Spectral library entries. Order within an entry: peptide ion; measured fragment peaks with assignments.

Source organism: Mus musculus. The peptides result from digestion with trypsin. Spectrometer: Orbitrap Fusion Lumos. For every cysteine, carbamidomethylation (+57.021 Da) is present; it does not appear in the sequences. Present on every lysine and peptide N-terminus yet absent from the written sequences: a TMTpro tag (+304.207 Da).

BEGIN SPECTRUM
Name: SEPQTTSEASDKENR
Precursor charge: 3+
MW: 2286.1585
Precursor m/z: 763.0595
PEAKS
110.071   19.9
115.086   7.7
155.093   9.8
175.119   20.1 y1
226.118   14.4
230.170   25.8
248.114   6.2
249.098   16.6
266.124   24.7
272.135   8.1 y2-NH3
285.156   5.5
289.161   15.1 y2
305.214   23.4 tag ion
323.146   8.7
327.166   6.7 int PQT
359.182   6.1
388.287   17.3
392.246   18.5 b1
394.219   17.0
418.204   8.4 y3
422.214   13.8
425.756   13.1 y4 2+
434.257   16.0
451.319   30.0
493.294   16.3 a2
505.251   6.4
505.293   15.5
521.288   63.2 b2
562.305   7.1 y7 2+
562.351   7.9
569.249   9.4
579.376   9.4
606.341   18.3
634.335   41.1
636.399   100.0
636.439   6.8
661.341   11.1 y9-H2O 2+
681.351   6.4
693.382   6.5
694.386   7.5
695.388   10.3
716.382   8.0
725.338   12.0
735.382   12.8
746.401   12.2 b4
850.505   19.8 y4
858.432   5.9
875.435   8.1 y13-NH3 2+
990.076   5.5
1058.013   6.8
1064.519   9.7
1123.601   9.0 y7
1162.042   5.6
1339.670   6.7 y9
1370.740   8.0
1440.728   16.7 y10
1541.764   7.0 y11
1607.752   7.2
1609.756   38.0
1766.879   39.8 y13
1971.929   6.4
1973.916   7.8
1975.923   26.5
2132.044   93.8
END SPECTRUM
Estimated confidence: 99%

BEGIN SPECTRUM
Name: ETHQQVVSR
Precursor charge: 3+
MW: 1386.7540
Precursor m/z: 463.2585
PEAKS
110.071   100.0 H immonium
112.087   5.6 R-NH3 immonium
115.086   5.3
116.070   5.8
155.092   5.3
158.092   16.3 y1-NH3
167.092   4.9
175.119   45.1 y1
195.087   4.9
200.139   10.5 int QV-CO
211.119   8.6 int TH-CO
228.134   7.4 int QV
230.170   11.4
239.114   19.6 int TH
240.098   11.6
245.124   23.5 y2-NH3
257.124   7.9 int QQ
262.151   40.6 y2
266.124   5.5 int HQ
300.675   4.8
305.214   19.3 tag ion
311.171   6.3
323.225   7.1
338.182   5.5
339.166   11.4
343.208   5.6 y3-H2O
356.192   5.7 int QQV
360.029   9.7
361.219   26.6 y3
381.725   4.8
392.246   13.4
406.262   15.3 a1
409.230   7.4
434.257   83.4 b1
451.319   8.6
460.287   37.9 y4
491.278   12.9
505.294   15.8
507.309   16.5 a2
517.293   19.2 b2-H2O
535.304   64.5 b2
570.336   13.4 y5-H2O
571.319   15.6 y5-NH3
575.346   5.4
588.346   51.3 y5
634.336   5.8
635.339   9.7
644.368   42.8 a3
672.363   28.9 b3
687.378   9.8
689.389   19.3
698.394   15.9 y6-H2O
699.377   32.0 y6-NH3
704.360   8.9
716.404   60.0 y6
722.371   6.6
731.338   5.3
800.421   19.8 b4
818.426   18.5
853.462   18.8 y7
880.447   5.8
928.480   7.3 b5
937.484   5.3 y8-NH3
954.509   14.1 y8
END SPECTRUM
Estimated confidence: 99%

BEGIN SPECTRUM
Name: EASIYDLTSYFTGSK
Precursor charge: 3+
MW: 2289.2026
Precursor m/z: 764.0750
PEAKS
110.071   5.6
119.049   3.1
120.080   23.0 F immonium
136.075   51.4 Y immonium
155.081   2.7
159.076   2.5 int AS
159.091   4.7
171.076   4.4
175.118   4.1
183.149   3.4
197.128   3.0 int LT-H2O
201.123   5.4 int SI
215.138   3.4 int LT
223.107   4.1 int SY-CO
226.118   4.0
229.117   3.4 int DL
230.169   20.7
232.176   3.6
249.122   3.2 int FT
251.102   3.4 int SY
279.097   19.2 int YD
283.143   3.7
288.202   3.1
305.214   16.1 tag ion
312.155   6.0
323.224   7.0
344.202   5.8
353.207   3.0
388.287   8.8
392.181   5.3 int IYD
404.282   3.2
406.261   2.7 a1
418.298   4.4
434.256   9.6 b1
434.739   4.4
451.319   48.0 y1
489.335   3.7
492.252   3.2
505.293   10.3 b2
522.356   3.6
538.351   18.2 y2
548.372   8.6
564.403   5.0
574.315   11.9 b3-H2O
577.362   2.5 y3-H2O
592.325   37.1 b3
595.372   36.9 y3
677.412   8.3 a4
678.373   3.2
687.398   12.6 b4-H2O
696.420   33.1 y4
705.409   70.1 b4
737.414   2.9
789.515   4.6
829.456   3.8
843.487   13.8 y5
848.423   3.8
868.471   16.4 b5
983.498   100.0 b6
1069.562   3.4
1096.581   9.5 b7
1179.621   6.1 b8-H2O
1248.643   7.5
1266.651   7.7 b9-H2O
END SPECTRUM
Estimated confidence: 99%